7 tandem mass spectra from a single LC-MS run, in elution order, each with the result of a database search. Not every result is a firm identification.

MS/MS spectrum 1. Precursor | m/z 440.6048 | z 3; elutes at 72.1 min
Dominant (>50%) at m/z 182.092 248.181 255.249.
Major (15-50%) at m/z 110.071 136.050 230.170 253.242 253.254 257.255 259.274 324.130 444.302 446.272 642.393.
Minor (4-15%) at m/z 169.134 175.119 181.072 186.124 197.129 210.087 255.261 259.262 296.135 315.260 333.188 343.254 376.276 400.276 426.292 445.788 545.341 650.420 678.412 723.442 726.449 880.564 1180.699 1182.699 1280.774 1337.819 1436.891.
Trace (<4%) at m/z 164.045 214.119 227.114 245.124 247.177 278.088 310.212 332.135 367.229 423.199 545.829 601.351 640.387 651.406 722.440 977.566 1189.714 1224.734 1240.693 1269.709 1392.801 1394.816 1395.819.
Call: (+229.16)-ITPHPVLASR
Probability correct: 0.99
Monoisotopic mass: 1318.7924 Da
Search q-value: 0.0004
Source protein: Dihydroorotate dehydrogenase (MGAL_10B048542, A0A8B6D674)
Residues whose order the peaks leave open: P3-H4, A8-S9
Annotated peaks: 175.119 y1 +R | 333.188 y3 +AS | 446.272 y4 +L | 545.341 y5 +V | 642.393 y6 +P | 343.254 b1 +(+229.16)-I | 444.302 b2 +T | 678.412 b4 +PH | 245.124 y2-NH3 | 426.292 b2-H2O | 315.260 a1 | 650.420 a4 | 110.071 imm. H | 230.170 whole tag

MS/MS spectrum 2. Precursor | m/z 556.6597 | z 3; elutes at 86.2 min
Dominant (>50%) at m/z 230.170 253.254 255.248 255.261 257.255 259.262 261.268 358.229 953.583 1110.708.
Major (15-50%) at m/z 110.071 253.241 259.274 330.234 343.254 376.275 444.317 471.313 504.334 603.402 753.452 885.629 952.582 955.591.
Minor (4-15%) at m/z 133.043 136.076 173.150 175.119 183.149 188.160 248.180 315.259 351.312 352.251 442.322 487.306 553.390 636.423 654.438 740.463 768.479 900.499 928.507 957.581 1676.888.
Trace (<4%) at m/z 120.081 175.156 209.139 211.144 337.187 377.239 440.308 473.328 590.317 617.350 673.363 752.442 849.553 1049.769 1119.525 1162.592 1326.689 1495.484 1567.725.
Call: (+229.16)-IPLTNC(+57.02)HVQK(+229.16)
Probability correct: 0.90
Monoisotopic mass: 1666.9594 Da
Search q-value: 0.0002
Source protein: GDP-Man:Man(3)GlcNAc(2)-PP-Dol alpha-1,2-mannosyltransferase (MGAL_10B063018, A0A8B6DSS1)
Residues whose order the peaks leave open: none
Annotated peaks: 376.275 y1 +K(+229.16) | 504.334 y2 +Q | 603.402 y3 +V | 740.463 y4 +H | 900.499 y5 +C(+57.02) | 343.254 b1 +(+229.16)-I | 440.308 b2 +P | 553.390 b3 +L | 654.438 b4 +T | 768.479 b5 +N | 928.507 b6 +C(+57.02) | 487.306 y2-NH3 | 636.423 b4-H2O | 315.259 a1 | 110.071 imm. H | 133.043 imm. C(cam) | 230.170 whole tag

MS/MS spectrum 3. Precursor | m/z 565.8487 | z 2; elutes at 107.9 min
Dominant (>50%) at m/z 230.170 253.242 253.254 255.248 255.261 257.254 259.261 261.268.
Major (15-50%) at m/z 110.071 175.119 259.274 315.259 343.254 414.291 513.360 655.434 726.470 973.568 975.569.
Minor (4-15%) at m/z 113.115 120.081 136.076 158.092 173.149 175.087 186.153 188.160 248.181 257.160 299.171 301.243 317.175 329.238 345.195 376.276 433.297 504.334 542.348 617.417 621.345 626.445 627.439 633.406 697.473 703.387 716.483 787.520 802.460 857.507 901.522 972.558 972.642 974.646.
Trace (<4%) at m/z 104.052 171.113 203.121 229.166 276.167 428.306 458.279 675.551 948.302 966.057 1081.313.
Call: (+229.16)-VVGGLAMVR
Probability correct: 0.90
Monoisotopic mass: 1129.6844 Da
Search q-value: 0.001
Source protein: Leucyl aminopeptidase (MGAL_10B063438, A0A8B6EFR5)
Residues whose order the peaks leave open: none
Annotated peaks: 175.119 y1 +R | 703.387 y7 | 802.460 y8 +V | 329.238 b1 +(+229.16)-V | 428.306 b2 +V | 542.348 b4 +GG | 655.434 b5 +L | 726.470 b6 +A | 857.507 b7 +M | 158.092 y1-NH3 | 257.160 y2-NH3 | 301.243 a1 | 627.439 a5 | 104.052 imm. M | 230.170 whole tag

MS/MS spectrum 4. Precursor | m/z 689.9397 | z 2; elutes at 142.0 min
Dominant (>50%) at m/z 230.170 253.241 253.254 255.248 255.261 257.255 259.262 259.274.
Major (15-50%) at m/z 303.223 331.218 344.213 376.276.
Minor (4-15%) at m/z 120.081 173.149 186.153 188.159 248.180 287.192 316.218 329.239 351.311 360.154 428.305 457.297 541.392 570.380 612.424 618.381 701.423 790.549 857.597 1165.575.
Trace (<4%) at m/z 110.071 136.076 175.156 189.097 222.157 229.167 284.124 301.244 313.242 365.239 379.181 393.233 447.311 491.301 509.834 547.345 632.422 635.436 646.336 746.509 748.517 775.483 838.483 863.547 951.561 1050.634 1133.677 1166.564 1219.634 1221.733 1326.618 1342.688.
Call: (+229.16)-VVLAYLDK(+229.16)
Probability correct: 0.90
Monoisotopic mass: 1377.8637 Da
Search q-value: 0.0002
Source protein: Cohesin complex subunit SA-1/2 (MGAL_10B055876, A0A8B6F8G9)
Residues whose order the peaks leave open: none
Annotated peaks: 376.276 y1 +K(+229.16) | 491.301 y2 +D | 838.483 y5 +AYL | 951.561 y6 +L | 1050.634 y7 +V | 329.239 b1 +(+229.16)-V | 428.305 b2 +V | 541.392 b3 +L | 612.424 b4 +A | 775.483 b5 +Y | 301.244 a1 | 136.076 imm. Y | 230.170 whole tag

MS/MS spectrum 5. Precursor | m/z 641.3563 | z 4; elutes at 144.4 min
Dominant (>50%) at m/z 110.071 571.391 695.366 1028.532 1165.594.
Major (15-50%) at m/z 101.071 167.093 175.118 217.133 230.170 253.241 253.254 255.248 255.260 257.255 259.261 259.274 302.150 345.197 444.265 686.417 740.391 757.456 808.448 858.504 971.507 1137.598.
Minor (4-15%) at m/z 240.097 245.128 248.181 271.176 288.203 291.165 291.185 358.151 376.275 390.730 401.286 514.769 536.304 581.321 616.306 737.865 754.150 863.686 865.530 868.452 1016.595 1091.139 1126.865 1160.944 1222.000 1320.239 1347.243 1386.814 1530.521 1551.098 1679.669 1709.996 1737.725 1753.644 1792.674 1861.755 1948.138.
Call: (+229.16)-DVHNIYGHLVQQATADGLILR
Probability correct: 0.99
Monoisotopic mass: 2561.3917 Da
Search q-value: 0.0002
Source protein: Neutral alpha-glucosidase AB (MGAL_10B088361, A0A8B6E2Z9)
Residues whose order the peaks leave open: L9-A13, G17-L18
Annotated peaks: 175.118 y1 +R | 288.203 y2 +L | 401.286 y3 +I | 571.391 y5 +GL | 686.417 y6 +D | 757.456 y7 +A | 858.504 y8 +T | 345.197 b1 +(+229.16)-D | 444.265 b2 +V | 581.321 b3 +H | 291.165 b3^2 | 695.366 b4 +N | 808.448 b5 +I | 971.507 b6 +Y | 1028.532 b7 +G | 514.769 b7^2 | 1165.594 b8 +H | 271.176 y2-NH3 | 1137.598 a8 | 358.151 internal YGH | 101.071 imm. Q | 110.071 imm. H | 230.170 whole tag

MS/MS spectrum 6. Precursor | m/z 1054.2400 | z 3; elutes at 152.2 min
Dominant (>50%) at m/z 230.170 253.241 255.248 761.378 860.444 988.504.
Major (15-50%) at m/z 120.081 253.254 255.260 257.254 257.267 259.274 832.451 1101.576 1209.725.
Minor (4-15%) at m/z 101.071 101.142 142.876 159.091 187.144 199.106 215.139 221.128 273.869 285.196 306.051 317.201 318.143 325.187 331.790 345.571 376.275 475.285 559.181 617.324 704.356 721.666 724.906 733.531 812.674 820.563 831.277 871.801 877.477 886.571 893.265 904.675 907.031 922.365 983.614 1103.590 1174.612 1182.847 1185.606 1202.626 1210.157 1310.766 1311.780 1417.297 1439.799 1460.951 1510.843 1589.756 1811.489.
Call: (+229.16)-SWNSGVQLTFSTLAETPEYSK(+229.16)K(+229.16)
Probability correct: 0.99
Monoisotopic mass: 3159.7061 Da
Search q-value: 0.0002
Residues whose order the peaks leave open: W2-N3, F10-L13, P17-E18
Annotated peaks: 376.275 y1 +K(+229.16) | 733.531 y2 +K(+229.16) | 820.563 y3 +S | 983.614 y4 +Y | 1209.725 y6 +PE | 1310.766 y7 +T | 1439.799 y8 +E | 1510.843 y9 +A | 317.201 b1 +(+229.16)-S | 617.324 b3 +WN | 704.356 b4 +S | 761.378 b5 +G | 860.444 b6 +V | 988.504 b7 +Q | 1101.576 b8 +L | 1202.626 b9 +T | 1185.606 b9-NH3 | 475.285 a2 | 832.451 a6 | 101.071 imm. Q | 120.081 imm. F | 159.091 imm. W | 230.170 whole tag | 1311.780 y7 iso1

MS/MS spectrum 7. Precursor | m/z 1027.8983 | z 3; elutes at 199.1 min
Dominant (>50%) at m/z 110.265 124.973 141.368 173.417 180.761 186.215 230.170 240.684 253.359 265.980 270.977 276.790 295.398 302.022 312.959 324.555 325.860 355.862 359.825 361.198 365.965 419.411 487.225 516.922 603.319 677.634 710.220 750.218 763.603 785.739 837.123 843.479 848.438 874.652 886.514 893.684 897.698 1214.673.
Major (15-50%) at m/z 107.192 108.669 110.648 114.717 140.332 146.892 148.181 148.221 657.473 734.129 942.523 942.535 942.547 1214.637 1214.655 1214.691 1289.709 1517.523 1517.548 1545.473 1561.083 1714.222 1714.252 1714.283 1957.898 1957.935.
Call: (+229.16)-LDNGLTVASLENNSPISQIALVVNAGSR
Probability correct: 0.60
Lower-ranked matches: another sequence or form, probability 0.40
Annotated peaks: 603.319 y6 | 886.514 y9 +ALV | 1214.691 y12 +SQI | 843.479 b6 | 942.547 b7 +V | 487.225 y5-NH3 | 230.170 whole tag

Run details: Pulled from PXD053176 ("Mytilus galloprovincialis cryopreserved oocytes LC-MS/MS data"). The sample analysed here came from Mytilus galloprovincialis. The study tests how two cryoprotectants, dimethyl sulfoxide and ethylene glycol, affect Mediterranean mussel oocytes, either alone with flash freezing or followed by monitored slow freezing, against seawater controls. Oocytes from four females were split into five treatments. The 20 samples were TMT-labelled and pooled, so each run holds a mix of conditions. Experimental condition: material: oocytes; multiplexed conditions: seawater control, DMSO 1.5 M, ethylene glycol 1.5 M, each cryoprotectant with flash freezing or monitored slow freezing; fraction: 7. Enzyme: trypsin. Data were collected on LTQ Orbitrap Elite.